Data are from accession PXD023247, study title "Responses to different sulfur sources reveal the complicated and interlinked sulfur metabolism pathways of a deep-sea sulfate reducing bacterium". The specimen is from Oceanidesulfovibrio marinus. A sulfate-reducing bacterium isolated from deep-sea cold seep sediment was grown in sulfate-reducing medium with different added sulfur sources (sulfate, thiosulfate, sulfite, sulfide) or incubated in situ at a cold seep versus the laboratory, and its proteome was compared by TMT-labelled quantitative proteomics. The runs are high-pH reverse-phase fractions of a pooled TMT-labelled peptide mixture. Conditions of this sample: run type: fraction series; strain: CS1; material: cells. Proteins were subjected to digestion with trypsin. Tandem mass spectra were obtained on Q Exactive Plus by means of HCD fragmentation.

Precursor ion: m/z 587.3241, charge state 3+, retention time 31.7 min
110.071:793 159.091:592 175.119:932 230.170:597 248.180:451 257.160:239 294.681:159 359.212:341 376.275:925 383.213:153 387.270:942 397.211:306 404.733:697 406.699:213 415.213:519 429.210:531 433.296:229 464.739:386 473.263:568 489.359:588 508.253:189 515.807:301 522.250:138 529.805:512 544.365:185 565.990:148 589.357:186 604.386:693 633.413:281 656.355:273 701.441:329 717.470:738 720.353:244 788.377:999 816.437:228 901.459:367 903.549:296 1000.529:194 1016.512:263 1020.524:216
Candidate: (+229.16)-GAM(+15.99)TNHWIDIK(+229.16), 99%
Formula: C73[13C]8H128N18[15N]2O21S | Mass error: +0.7 ppm | Explained intensity: 39% | Order taken from the database: G1-N5
Ions assigned:
| m/z | ion |
|---|---|
| 110.07 | immonium H |
| 159.09 | immonium W |
| 230.17 | tag ion |
| 376.28 | y1 |
| 429.21 | b6++ |
| 489.36 | y2 |
| 522.25 | b7++ |
| 565.99 | parent-CH4SO+++ |
| 604.39 | y3 |
| 656.36 | b5-CH4SO |
| 717.47 | y4 |
| 720.35 | b5 |
| 903.55 | y5 |
Looks chimeric with: (+229.16)-EWGADIVR (2+, m/z 587.82): y1 175.12, y3 387.27, b5 788.38, y7 816.44, b6 901.46, b7 1000.53